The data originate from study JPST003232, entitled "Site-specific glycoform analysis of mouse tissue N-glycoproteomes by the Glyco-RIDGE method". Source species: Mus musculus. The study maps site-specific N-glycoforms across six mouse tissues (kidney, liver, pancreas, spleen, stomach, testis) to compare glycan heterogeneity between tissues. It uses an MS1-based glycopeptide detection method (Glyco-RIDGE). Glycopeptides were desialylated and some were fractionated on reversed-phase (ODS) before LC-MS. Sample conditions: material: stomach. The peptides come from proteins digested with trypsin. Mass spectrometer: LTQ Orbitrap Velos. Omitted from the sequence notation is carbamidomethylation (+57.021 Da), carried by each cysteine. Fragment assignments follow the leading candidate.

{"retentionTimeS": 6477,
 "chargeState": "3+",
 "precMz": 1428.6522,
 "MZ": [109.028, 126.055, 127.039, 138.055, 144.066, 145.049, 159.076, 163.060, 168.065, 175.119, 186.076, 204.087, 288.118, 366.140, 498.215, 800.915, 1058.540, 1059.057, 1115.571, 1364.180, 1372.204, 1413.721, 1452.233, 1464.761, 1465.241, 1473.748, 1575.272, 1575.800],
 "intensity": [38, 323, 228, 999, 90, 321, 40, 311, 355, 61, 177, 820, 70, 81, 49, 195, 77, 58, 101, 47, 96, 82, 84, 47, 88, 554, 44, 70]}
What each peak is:
175.119 y1 +R
498.215 y3 +YC
1115.571 y8
800.915 y12^2+
1058.540 y17^2+
159.076 b2 +TG
288.118 b3 +E
138.055 HexNAc fragment oxonium
144.066 HexNAc fragment oxonium
168.065 HexNAc-2H2O oxonium
186.076 HexNAc-H2O oxonium
204.087 HexNAc oxonium
366.140 HexHexNAc oxonium
1372.204 Y0^2+
1473.748 Y1^2+
1575.272 Y2^2+
Candidates, best first:
#1 TGEIN(HexNAc2Hex7)ITSIVDREVTPFFIIYCR, probability 90%
PTMs: an N-glycan of composition HexNAc2Hex7 on N5; Calculated monoisotopic mass: 4282.9336 Da; Error: +0.3 ppm; Backbone bonds with an ion: 7 of 22; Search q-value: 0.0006